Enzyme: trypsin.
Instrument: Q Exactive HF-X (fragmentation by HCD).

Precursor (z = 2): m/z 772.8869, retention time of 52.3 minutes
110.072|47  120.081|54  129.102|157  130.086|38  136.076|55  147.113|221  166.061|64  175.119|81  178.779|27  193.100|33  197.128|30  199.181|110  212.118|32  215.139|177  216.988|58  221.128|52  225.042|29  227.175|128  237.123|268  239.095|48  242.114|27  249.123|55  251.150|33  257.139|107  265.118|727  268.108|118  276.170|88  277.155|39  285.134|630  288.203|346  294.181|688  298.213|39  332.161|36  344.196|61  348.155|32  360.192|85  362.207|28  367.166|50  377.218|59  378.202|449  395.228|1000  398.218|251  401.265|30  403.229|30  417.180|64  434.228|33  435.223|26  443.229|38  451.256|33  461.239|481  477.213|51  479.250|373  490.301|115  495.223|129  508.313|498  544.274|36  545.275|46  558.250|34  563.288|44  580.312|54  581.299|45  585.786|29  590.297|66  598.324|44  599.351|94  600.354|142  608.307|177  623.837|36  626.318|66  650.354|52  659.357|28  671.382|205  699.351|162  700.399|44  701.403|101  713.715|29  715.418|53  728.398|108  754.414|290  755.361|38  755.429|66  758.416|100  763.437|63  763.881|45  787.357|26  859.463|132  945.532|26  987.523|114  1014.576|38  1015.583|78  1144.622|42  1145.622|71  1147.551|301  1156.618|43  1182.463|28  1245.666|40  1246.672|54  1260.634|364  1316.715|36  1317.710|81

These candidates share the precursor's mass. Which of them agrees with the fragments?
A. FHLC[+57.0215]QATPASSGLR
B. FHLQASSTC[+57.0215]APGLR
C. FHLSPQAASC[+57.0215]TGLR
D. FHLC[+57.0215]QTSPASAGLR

D - FHLC[+57.0215]QTSPASAGLR.

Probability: 0.99
Peak identities: 110.072 imm H, 120.081 imm F, 175.119 y1, 257.139 a2, 285.134 b2, 288.203 y2, 398.218 b3, 558.250 b4, 671.382 y7, 699.351 y13(2+), 758.416 y8, 763.881 p-H2O(2+), 787.357 b6, 859.463 y9, 987.523 y10, 1147.551 y11, 1260.634 y12